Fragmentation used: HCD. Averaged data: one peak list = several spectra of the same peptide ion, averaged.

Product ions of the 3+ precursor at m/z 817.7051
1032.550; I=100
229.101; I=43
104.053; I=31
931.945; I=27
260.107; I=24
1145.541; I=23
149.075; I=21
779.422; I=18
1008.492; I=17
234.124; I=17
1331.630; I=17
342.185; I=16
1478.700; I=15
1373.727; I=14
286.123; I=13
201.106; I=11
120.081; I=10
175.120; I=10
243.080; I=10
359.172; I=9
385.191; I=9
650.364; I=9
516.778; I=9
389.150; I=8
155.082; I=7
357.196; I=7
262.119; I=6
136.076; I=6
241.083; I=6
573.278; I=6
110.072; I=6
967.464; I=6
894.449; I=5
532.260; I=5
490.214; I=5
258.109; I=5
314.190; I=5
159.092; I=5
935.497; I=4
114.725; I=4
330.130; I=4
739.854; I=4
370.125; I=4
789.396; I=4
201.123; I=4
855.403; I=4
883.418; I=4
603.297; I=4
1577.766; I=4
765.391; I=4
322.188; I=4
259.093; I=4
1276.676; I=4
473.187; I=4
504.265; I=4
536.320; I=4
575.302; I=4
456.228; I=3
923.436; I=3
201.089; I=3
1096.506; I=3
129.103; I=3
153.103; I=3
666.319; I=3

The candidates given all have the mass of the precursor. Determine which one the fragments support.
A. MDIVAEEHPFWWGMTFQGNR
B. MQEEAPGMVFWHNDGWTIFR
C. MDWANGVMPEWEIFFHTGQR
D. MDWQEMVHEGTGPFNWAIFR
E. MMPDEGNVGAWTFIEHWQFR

Answer: B
Totals of matched b and y ions: 2 for A, 19 for B, 1 for C, 2 for D and 4 for E.

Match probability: 99%
Matched peaks: 175.120 y1 | 322.188 y2 | 536.320 y4 | 779.422 y6 | 894.449 y7 | 1008.492 y8 | 1145.541 y9 | 573.278 y9++ | 1331.630 y10 | 666.319 y10++ | 1478.700 y11 | 739.854 y11++ | 1577.766 y12 | 883.418 y14++ | 931.945 y15++ | 967.464 y16++ | 1096.506 y18++ | 260.107 b2 | 389.150 b3 | 923.436 y15-NH3++ | 243.080 b2-NH3 | 155.082 PG internal | 201.089 EA internal | 241.083 EE-H2O internal | 258.109 QE internal | 259.093 EE internal | 286.123 PGM internal | 330.130 EEA internal | 385.191 PGMV internal | 532.260 PGMVF internal | 104.053 imm(M) | 110.072 imm(H) | 120.081 imm(F) | 159.092 imm(W)